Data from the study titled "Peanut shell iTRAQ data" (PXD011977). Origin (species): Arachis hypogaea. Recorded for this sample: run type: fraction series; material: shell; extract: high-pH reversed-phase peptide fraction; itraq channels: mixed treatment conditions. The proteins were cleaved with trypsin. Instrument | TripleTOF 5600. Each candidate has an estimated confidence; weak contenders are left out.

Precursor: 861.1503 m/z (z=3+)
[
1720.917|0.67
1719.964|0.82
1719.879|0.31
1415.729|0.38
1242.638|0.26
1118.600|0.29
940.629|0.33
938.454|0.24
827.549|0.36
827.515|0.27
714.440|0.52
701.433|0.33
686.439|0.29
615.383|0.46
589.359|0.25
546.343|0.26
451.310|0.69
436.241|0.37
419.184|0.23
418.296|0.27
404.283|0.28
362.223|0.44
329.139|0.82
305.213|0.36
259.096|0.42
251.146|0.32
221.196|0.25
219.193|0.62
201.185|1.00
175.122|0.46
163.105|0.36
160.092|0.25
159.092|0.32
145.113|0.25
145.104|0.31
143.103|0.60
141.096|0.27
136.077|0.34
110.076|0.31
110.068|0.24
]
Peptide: [+304.2054]-GPVGVILFNHSDVDFEVK[+304.2054] selected as M+1
Certainty: long shot
Could also be: [+304.2054]-PHDGK[+304.2054]PVNSVTFLTAPHR (long shot); [+304.2054]-GPVGVILFN[+0.9840]HSDVDFEVK[+304.2054] (long shot)
Peak annotations under the best match: 451.310 [y1] | 714.440 [b5] | 615.383 [b4] | 940.629 [b7] | 686.439 [a5] | 827.515 [b6] | 1242.638 [y8] | 110.068 [imm H]